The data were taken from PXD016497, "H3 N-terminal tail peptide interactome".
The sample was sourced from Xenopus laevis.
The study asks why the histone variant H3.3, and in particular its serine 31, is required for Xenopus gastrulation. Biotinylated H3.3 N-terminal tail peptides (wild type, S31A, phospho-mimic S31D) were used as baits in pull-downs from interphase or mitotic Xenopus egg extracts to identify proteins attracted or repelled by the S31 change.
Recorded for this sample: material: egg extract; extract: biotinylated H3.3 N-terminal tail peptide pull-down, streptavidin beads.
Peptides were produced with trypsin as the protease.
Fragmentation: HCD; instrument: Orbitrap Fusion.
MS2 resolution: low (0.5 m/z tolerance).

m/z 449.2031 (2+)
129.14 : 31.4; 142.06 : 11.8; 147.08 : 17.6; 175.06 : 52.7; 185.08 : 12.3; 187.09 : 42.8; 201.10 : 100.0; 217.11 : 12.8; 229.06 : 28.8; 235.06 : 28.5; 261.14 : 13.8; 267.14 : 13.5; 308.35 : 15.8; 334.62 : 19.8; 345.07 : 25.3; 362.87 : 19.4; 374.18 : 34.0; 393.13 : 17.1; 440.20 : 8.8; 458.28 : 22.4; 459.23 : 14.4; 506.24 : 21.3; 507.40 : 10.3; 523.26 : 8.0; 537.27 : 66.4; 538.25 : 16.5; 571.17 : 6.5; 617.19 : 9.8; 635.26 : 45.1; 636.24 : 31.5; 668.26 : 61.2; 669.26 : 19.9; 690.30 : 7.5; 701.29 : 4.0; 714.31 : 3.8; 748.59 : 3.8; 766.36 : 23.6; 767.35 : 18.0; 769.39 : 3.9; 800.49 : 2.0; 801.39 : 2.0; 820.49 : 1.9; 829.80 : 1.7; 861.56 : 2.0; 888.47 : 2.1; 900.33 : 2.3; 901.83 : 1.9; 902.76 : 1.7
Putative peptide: MMEIMSR
Posterior probability: 99%
PTMs: none
Chemical formula: C35H64N10O11S3
Monoisotopic mass: 896.3918 Da
Precursor mass error: -0.2 ppm
Matched intensity: 26%
Cleavages seen: 5 of 6
Precursor neutral mass: 896.392 Da
Assignments: 175.06 = y(1) +R | 393.13 = y(3) +MS | 506.24 = y(4) +I | 635.26 = y(5) +E | 766.36 = y(6) +M | 617.19 = y(5)-H2O | 374.18 = b(3)-H2O | 235.06 = a(2) | 440.20 = prec-H2O^2